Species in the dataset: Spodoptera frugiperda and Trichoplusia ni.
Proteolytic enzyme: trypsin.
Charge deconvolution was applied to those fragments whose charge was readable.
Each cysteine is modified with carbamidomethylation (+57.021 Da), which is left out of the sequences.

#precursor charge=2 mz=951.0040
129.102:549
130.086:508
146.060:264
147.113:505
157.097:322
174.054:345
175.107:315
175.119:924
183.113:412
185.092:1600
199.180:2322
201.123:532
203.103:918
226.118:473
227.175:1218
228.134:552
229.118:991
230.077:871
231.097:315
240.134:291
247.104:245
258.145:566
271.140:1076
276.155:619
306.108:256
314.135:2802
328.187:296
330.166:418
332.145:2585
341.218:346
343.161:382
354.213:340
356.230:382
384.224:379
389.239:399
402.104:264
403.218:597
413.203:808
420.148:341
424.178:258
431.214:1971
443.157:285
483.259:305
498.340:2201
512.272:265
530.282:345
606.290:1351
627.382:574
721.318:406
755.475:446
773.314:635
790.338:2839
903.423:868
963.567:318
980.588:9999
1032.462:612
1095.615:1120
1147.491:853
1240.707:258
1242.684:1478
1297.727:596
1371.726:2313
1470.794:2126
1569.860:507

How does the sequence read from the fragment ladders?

Precursor (2+) at m/z 951.0040: neutral mass 1899.993 Da.

The y ladder begins at 19.018 (water plus a proton) and is read from the C-terminus:
y1 175.119: +156.101 = R
y? 498.340: +323.221 = an unread stretch
y? 627.382: +129.042 = E
y? 755.475: +128.093 = K
y? 980.588: +225.113 = a gap that could be P + Q
y? 1095.615: +115.027 = D
y? 1242.684: +147.069 = F
y? 1371.726: +129.042 = E
y? 1470.794: +99.068 = V
y? 1569.860: +99.066 = V
Step from the last y ion to MH+: 331.14 = an unread stretch

With a proton (1.007) as the starting point, the b ladder from the N-terminus reads:
b2 203.103: +202.096 = a gap that could be A + M, or T + T
b3 332.145: +129.042 = E
b4 431.214: +99.069 = V
b5 530.282: +99.068 = V

Reading, N- to C-terminus: <gap 202.096>EVVEFD<gap 225.113>KE<gap 323.221>R (unresolved stretches are given as masses).

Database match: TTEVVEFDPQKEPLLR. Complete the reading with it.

202.096 = TT (calculated 202.095)
225.113 = PQ (calculated 225.111)
323.221 = PLL (calculated 323.221)
Calculated mass 1899.994 Da; observed 1899.993 Da.

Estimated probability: 99%
Labelled peaks: 175.107: a2, 175.119: y1, 185.092: b2-H2O, 199.180: LL-CO internal, 201.123: EV-CO internal, 203.103: b2, 226.118: PQ internal, 227.175: LL internal, 229.118: EV internal, 231.097: TE internal, 240.134: KE-H2O internal, 258.145: KE internal, 314.135: b3-H2O, 328.187: EVV internal, 330.166: TEV internal, 332.145: b3, 354.213: PQK internal, 403.218: a4, 413.203: b4-H2O, 431.214: b4, 483.259: PQKE internal, 498.340: y4, 512.272: b5-H2O, 530.282: b5, 627.382: y5, 755.475: y6, 963.567: y8-NH3, 980.588: y8, 1095.615: y9, 1242.684: y10, 1371.726: y11, 1470.794: y12, 1569.860: y13